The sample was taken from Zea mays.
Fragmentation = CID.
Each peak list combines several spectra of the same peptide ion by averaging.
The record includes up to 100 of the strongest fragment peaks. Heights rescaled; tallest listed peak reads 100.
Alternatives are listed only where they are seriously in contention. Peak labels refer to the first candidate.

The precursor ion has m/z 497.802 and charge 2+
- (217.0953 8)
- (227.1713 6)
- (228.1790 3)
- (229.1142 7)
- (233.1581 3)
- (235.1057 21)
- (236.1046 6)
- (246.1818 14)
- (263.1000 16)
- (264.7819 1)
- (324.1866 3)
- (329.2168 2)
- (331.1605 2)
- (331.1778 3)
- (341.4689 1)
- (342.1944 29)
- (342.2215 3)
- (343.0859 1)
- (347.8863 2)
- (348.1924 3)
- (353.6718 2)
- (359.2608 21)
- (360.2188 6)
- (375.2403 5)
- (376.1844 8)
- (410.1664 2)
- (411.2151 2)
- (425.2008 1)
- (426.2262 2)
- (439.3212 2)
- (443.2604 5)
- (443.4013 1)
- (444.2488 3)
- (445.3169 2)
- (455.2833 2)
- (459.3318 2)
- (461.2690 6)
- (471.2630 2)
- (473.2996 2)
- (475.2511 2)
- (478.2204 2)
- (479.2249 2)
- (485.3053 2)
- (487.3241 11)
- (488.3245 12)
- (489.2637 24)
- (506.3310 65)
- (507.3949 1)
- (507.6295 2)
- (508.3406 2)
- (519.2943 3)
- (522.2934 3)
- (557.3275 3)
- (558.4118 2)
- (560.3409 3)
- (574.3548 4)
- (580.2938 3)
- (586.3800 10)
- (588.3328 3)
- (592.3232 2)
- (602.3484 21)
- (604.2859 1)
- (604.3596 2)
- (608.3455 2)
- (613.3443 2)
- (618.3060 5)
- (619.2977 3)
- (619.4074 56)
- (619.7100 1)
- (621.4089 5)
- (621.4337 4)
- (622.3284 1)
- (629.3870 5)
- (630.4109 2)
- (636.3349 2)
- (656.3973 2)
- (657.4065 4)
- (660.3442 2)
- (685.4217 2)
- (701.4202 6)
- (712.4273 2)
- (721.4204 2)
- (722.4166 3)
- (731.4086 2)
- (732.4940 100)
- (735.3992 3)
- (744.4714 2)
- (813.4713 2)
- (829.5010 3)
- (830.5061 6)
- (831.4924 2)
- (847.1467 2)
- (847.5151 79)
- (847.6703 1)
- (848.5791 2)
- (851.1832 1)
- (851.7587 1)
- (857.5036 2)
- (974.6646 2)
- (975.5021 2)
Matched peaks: {"internal LI": 227.17, "internal DL": 229.11, "a2": 235.11, "a2 iso1": 236.10, "y2": 246.18, "b2": 263.10, "internal DLI": 342.19, "a3": 348.19, "y3": 359.26, "internal FIV": 360.22, "b3": 376.18, "a4": 461.27, "b4-H2O": 471.26, "internal LIFI": 487.32, "y4-H2O": 488.32, "b4": 489.26, "y4": 506.33, "a5": 608.35, "b5-H2O": 618.31, "y5": 619.41, "b5": 636.33, "b6-H2O": 731.41, "y6": 732.49, "y7-H2O": 829.50, "y7-NH3": 830.51, "y7": 847.52}
Rank 1: FDLIFIVK
Certainty: 0.99
Mods: none | Monoisotopic mass: 993.5899 Da | Bonds covered: 6 of 7